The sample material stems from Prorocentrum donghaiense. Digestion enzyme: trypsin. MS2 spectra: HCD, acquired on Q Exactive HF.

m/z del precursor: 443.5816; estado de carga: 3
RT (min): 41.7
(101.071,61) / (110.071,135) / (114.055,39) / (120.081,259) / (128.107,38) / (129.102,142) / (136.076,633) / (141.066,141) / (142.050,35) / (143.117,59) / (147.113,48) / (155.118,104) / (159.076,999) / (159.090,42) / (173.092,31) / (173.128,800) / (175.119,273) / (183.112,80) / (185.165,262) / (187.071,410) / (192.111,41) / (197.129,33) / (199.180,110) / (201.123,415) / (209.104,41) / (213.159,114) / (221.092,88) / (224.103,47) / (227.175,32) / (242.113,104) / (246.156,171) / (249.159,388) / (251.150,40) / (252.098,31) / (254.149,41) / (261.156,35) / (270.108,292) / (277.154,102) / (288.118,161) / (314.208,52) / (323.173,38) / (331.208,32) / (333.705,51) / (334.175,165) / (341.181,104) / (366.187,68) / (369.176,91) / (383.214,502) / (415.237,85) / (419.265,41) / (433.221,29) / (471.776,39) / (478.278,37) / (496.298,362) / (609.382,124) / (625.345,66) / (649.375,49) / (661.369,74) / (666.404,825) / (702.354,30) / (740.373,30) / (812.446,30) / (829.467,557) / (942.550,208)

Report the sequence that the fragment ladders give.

The precursor m/z of 443.5816 at charge 3+ translates to a neutral mass of 1327.723 Da.

y ions read from the C-terminal end; the starting point is water plus a proton (19.018):
y1 175.119: +156.101 = R
y2 246.156: +71.037 = A
y3 383.214: +137.058 = H
y4 496.298: +113.084 = L/I
y5 609.382: +113.084 = L/I
y6 666.404: +57.022 = G
y7 829.467: +163.063 = Y
y8 942.550: +113.083 = L/I
Intact peptide (MH+) less the final y ion: 386.18 = a stretch of undetermined residues

b series, N-terminal end first, starting from the mass of a proton (1.007):
b(n) 187.071: +186.064 = possibly W, or A + D, or E + G (order not shown)
b(n) 288.118: +101.047 = T

Joining the ladders at b 288.118 and y 942.550: 99.07 = V

From these steps alone: [186.064]TVLYGLLHAR. Any L could be I.

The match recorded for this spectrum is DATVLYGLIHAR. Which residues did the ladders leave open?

- DA: calculated 186.064, observed 186.064
Calculated mass 1327.725 Da; observed 1327.723 Da.

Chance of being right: 99%
Interpreted peaks: {"159.08": "a2", "666.40": "y6", "173.13": "int(TV-CO)", "136.08": "Y immonium", "829.47": "y7", "383.21": "y3", "201.12": "int(TV)", "187.07": "b2", "249.16": "int(LY-CO)", "496.30": "y4", "270.11": "b3-H2O", "175.12": "y1", "185.17": "int(VL-CO)", "942.55": "y8", "246.16": "y2", "334.18": "int(LYG)", "288.12": "b3", "110.07": "H immonium", "609.38": "y5", "213.16": "int(VL)", "199.18": "int(LI-CO)", "277.15": "int(LY)", "369.18": "b4-H2O", "221.09": "int(YG)", "415.24": "y7²⁺", "183.11": "int(TV-H2O)", "366.19": "y3-NH3", "314.21": "int(TVL)", "333.71": "y6²⁺", "649.38": "y6-NH3", "192.11": "y3²⁺", "209.10": "int(HA)", "251.15": "int(IH)", "471.78": "y8²⁺", "227.18": "int(LI)", "173.09": "int(AT)", "812.45": "y7-NH3"}